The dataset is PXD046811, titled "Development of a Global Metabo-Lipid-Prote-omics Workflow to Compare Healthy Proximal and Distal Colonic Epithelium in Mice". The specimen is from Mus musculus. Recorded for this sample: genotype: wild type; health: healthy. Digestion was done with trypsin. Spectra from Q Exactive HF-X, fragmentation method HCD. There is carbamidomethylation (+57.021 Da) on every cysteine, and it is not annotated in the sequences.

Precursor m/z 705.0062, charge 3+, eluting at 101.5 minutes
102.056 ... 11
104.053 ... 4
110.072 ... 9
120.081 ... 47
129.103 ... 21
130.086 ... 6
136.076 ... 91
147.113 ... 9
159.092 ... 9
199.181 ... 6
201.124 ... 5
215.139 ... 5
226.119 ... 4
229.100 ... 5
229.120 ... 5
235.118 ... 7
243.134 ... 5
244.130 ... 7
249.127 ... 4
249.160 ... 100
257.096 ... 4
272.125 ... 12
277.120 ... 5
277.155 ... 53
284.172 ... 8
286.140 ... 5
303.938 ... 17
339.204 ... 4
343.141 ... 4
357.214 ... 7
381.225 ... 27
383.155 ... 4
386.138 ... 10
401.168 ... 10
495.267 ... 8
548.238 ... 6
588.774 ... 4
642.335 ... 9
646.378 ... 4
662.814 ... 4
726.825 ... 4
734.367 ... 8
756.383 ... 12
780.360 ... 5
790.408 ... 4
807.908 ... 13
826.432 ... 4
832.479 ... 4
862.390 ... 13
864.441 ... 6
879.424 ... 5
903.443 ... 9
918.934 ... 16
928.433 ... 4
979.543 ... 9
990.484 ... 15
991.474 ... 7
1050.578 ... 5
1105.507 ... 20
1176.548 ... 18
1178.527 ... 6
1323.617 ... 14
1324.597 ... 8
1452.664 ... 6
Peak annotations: y1 +K at 147.113; y2 +H at 284.172; y3 +P at 381.225; y4 +N at 495.267; y5 +F at 642.335; y6 +N at 756.383; y7 +F at 903.443; y8 +S at 990.484; y9 +D at 1105.507; y10 +A at 1176.548; y10(2+) at 588.774; y11 +F at 1323.617; y12 +E at 1452.664; y12(2+) at 726.825; y15(2+) +N[Deamidated]GV at 862.390; y16(2+) +L at 918.934; b2 +YL at 277.155; b7 at 790.408; y1-H2O at 129.103; y1-NH3 at 130.086; b9-NH3 at 991.474; a2 at 249.160; int(LN[Deamidated]-CO) at 201.124; int(LN[Deamidated]) at 229.120; int(PH) at 235.118; int(N[Deamidated]GV) at 272.125; int(EF) at 277.120; int(LN[Deamidated]G) at 286.140; int(N[Deamidated]GVE) at 401.168; Imm-E at 102.056; Imm-H at 110.072; Imm-F at 120.081; Imm-Y at 136.076
Rank 1: YLLN[Deamidated]GVEFADSFNFNPHK, probability 0.95
Molecular formula: C99H137N23O29; Error: +0.7 ppm; Matched intensity: 75%; Protein match: Aromatic-L-amino-acid decarboxylase (Ddc, O88533); Measured neutral mass: 2111.997 Da; Order taken from the database: Y1-L2, N4-V6